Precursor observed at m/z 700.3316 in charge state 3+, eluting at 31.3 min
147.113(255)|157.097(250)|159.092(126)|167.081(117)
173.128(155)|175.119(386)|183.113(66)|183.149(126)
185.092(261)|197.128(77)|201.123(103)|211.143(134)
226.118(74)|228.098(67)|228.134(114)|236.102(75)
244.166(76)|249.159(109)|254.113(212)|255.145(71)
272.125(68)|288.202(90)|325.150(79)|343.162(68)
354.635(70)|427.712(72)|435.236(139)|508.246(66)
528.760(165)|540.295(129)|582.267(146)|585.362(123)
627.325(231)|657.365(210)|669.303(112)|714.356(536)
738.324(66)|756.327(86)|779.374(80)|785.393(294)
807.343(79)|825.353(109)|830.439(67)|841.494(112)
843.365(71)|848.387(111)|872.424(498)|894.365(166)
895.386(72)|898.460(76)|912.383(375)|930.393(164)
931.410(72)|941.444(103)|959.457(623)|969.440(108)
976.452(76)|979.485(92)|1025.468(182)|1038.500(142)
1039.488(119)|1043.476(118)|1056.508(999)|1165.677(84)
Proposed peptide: SPIHM[Oxidation]SSSSLPSSASSAFFR
Match probability: 99%
Calculated monoisotopic mass: 2097.9790 Da
Bonds covered: 15 of 19
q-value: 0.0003
Protein match: Cell division control protein 25 (CDC25, P04821)
Position in protein: 1276-1295
Order taken from the database: S1-P2, I3-H4, A17-F19
Fragment ions: y(10) (1056.51); y(9) (959.46); y(6) (714.36); y(8) (872.42); y(1) (175.12); b(9)-H2O (912.38); y(7) (785.39); b(2) (185.09); a(2) (157.10); y(5) (627.33); internal-PSS-H2O (254.11); b(10)-H2O (1025.47); y(10)(2+) (528.76); b(9) (930.39); internal-SL-CO (173.13); b(5) (582.27); y(10)-H2O (1038.50); b(4) (435.24); internal-PI (211.14); y(4) (540.30); internal-PI-CO (183.15); y(10)-NH3 (1039.49); b(10) (1043.48); b(2)-H2O (167.08); b(6) (669.30); b(8)-H2O (825.35); internal-SL (201.12); y(9)-H2O (941.44); b(10)-CH4SO (979.49); b(7) (756.33); y(8)-H2O(2+) (427.71); b(8) (843.37); internal-PSS (272.13); internal-PSSA (343.16); internal-SL-H2O (183.11); b(7)-H2O (738.32)

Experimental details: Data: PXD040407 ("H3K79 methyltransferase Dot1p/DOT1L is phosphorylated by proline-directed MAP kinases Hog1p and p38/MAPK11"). This sample is of Saccharomyces cerevisiae origin. Recorded for this sample: material: purified Dot1p protein (gel band). Proteins were proteolysed with trypsin. The peptides were measured on Q Exactive HF.